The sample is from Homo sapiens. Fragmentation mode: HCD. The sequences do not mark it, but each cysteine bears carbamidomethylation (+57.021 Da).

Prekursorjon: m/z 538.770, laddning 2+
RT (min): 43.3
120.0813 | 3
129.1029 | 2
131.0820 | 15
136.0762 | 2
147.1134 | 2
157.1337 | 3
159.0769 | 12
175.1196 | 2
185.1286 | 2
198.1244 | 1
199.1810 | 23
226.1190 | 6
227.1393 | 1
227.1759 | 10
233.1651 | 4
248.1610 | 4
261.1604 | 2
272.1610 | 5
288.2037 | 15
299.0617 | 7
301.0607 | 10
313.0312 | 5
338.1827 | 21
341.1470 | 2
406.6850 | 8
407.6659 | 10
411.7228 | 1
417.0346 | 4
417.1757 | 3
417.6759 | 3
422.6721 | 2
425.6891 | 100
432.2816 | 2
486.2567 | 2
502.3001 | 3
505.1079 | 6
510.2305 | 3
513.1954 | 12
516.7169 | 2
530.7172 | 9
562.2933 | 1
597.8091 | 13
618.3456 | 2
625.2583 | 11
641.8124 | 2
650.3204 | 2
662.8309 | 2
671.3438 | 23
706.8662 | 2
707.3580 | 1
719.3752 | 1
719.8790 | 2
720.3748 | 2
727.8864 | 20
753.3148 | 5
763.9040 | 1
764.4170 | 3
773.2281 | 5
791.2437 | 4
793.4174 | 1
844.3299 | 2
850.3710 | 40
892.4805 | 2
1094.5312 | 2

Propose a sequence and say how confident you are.
LIPQDGDYR, 0.90

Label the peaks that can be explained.
136.0762: Y immonium, 175.1196: y1, 198.1244: PQ-CO internal, 199.1810: a2, 226.1190: PQ internal, 227.1759: b2, 338.1827: y2, 341.1470: PQD internal, 417.1757: y7-NH3++, 417.6759: y7-NH3++ isotope, 425.6891: y7++, 510.2305: y4, 513.1954: PQDGD internal, 625.2583: y5, 753.3148: y6, 850.3710: y7

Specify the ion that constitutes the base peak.
The peak at m/z 425.6891 is y7++: the last 7 residues (PQDGDYR), charge 2+.

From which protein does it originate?
Adenylyl cyclase-associated protein 2 (CAP2, P40123), residues 443 to 451.

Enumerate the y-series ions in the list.
y1, y2, y4, y5, y6 and y7.